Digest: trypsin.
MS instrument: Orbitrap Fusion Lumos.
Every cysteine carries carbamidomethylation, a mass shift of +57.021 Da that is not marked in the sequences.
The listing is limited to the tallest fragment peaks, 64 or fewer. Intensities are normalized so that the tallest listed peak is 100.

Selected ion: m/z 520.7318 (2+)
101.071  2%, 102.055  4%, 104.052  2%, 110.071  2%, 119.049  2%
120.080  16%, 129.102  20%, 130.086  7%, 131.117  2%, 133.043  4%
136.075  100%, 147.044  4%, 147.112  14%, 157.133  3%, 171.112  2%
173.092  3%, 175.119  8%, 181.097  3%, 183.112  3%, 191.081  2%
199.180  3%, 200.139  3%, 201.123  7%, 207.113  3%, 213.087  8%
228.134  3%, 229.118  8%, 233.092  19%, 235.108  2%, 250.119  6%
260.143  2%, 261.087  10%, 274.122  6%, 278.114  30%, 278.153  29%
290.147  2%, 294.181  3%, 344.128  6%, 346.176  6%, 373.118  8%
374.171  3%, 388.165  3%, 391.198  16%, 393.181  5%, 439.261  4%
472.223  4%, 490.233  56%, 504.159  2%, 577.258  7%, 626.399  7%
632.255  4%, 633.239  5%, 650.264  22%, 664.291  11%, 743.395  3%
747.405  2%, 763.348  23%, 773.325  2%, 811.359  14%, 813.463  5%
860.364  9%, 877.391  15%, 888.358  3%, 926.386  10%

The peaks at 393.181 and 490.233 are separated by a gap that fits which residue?
Peak-to-peak difference 97.052; matches proline (P), residue mass 97.053.

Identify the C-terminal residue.
Lysine (K)

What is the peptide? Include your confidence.
#1 YNLCPDMK	very strong

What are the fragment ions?
147.112 = y1 +K, 278.153 = y2 +M, 393.181 = y3 +D, 490.233 = y4 +P, 650.264 = y5 +C, 763.348 = y6 +L, 877.391 = y7 +N, 278.114 = b2 +YN, 391.198 = b3 +L, 129.102 = y1-H2O, 130.086 = y1-NH3, 260.143 = y2-H2O, 472.223 = y4-H2O, 632.255 = y5-H2O, 633.239 = y5-NH3, 860.364 = y7-NH3, 261.087 = b2-NH3, 374.171 = b3-NH3, 250.119 = a2, 200.139 = NL-CO internal, 213.087 = PD internal, 228.134 = NL internal, 274.122 = LC internal, 344.128 = PDM internal, 373.118 = CPD internal, 388.165 = NLC internal, 504.159 = CPDM internal, 104.052 = M immonium, 133.043 = C(cam) immonium, 136.075 = Y immonium

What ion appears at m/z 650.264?
The signal at m/z 650.264 corresponds to y5, namely the last 5 residues (CPDMK), charge 1+.